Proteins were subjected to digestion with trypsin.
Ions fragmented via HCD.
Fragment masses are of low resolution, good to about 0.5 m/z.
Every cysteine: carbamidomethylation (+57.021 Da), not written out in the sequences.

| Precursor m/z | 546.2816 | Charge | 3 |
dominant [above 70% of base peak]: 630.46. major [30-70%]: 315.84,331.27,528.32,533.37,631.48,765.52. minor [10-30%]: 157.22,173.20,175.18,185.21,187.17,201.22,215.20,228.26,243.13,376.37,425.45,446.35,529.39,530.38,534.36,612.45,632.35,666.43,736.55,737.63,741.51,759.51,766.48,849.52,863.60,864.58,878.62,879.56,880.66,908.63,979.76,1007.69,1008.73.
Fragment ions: {"y1": 175.18, "y3": 331.27, "y4": 446.35, "y5": 533.37, "y6": 630.46, "y6²⁺": 315.84, "y7": 759.51, "b2": 201.22, "b7": 666.43, "b8": 765.52, "b9": 878.62, "b10": 1007.69, "y1-H2O": 157.22, "y2-NH3": 215.20, "y6-H2O": 612.45, "y7-H2O": 741.51, "a2": 173.20, "y5 isotope": 534.36, "y6 isotope": 631.48, "b8 isotope": 766.48, "b9 isotope": 879.56, "b10 isotope": 1008.73}
Match: VTGVHGDVLEPSDVGR
Reliability: near certain
Lower-ranked matches: none close
Mods: none; Formula: C69H113N21O25; Matched intensity: 68%; Cleavages seen: 9 of 15; Organism: Deinococcus radiodurans